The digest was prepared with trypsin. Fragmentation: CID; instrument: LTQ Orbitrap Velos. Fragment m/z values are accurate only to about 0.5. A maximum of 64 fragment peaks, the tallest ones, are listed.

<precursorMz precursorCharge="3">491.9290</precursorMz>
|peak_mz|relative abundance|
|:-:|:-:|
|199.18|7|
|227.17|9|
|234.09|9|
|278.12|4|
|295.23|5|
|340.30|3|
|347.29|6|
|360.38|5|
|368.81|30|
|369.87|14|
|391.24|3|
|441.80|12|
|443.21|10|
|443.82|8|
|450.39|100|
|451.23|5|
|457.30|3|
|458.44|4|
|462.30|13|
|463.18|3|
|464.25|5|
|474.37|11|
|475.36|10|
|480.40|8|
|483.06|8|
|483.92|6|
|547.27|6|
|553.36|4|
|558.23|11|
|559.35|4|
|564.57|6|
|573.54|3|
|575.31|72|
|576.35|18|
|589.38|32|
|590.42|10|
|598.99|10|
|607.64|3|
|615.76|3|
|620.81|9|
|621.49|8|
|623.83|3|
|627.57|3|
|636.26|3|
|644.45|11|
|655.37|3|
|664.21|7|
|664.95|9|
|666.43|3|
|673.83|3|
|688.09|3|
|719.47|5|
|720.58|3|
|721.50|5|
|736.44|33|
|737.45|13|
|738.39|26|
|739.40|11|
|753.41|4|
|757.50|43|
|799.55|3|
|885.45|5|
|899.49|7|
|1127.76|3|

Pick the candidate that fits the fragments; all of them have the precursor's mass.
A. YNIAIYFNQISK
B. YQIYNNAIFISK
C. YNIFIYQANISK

Select A (YNIAIYFNQISK).

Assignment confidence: 99%
Peak identities: 450.39: y7^2+ | 575.31: b5 | 736.44: y6 | 589.38: y5 | 368.81: y6^2+ | 738.39: b6 | 576.35: b5 iso1 | 737.45: y6 iso1 | 462.30: b4 | 739.40: b6 iso1 | 443.21: b7^2+ | 475.36: y4 | 598.99: y10^2+ | 590.42: y5 iso1 | 234.09: y2 | 620.81: b10^2+ | 899.49: y7 | 347.29: y3 | 885.45: b7 | 295.23: y5^2+ | 278.12: b2 | 457.30: y4-H2O | 391.24: b3 | 463.18: b4 iso1